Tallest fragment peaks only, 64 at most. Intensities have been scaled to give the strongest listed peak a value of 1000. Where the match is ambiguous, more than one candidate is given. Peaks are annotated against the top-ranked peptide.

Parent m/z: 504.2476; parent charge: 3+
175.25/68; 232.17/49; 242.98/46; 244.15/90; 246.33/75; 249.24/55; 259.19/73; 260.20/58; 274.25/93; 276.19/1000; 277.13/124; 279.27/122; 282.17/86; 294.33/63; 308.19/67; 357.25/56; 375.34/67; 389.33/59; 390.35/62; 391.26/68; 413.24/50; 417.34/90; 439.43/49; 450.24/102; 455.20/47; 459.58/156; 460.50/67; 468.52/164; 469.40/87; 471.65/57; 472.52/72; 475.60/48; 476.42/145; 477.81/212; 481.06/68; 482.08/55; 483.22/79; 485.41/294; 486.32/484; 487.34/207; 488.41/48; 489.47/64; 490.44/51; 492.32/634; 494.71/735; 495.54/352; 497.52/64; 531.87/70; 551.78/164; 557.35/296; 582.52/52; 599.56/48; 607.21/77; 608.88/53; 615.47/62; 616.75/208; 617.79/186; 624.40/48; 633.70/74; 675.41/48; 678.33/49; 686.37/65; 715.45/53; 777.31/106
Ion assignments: 175.25 is y1 +R, 557.35 is y5, 279.27 is y5++, 686.37 is y6 +E, 417.34 is y7++ +M(ox), 531.87 is y9++ +TQ, 678.33 is b6, 477.81 is b8++ +M(ox)E, 259.19 is b2-H2O, 249.24 is a2
ID: YLATTQM(ox)EPVDAR
Probability correct: 0.90
PTMs: oxidation on M7; Chemical formula: C64H103N17O23S; Error: +5.0 ppm; Backbone bonds with an ion: 5 of 12

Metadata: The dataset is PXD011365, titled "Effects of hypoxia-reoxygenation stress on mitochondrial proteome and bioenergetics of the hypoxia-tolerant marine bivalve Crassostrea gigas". The material is from Magallana gigas. Sample details: material: gill mitochondria. Peptides were produced with trypsin as the protease. MS/MS fragmentation: CID. Fragment tolerance: 0.5 m/z.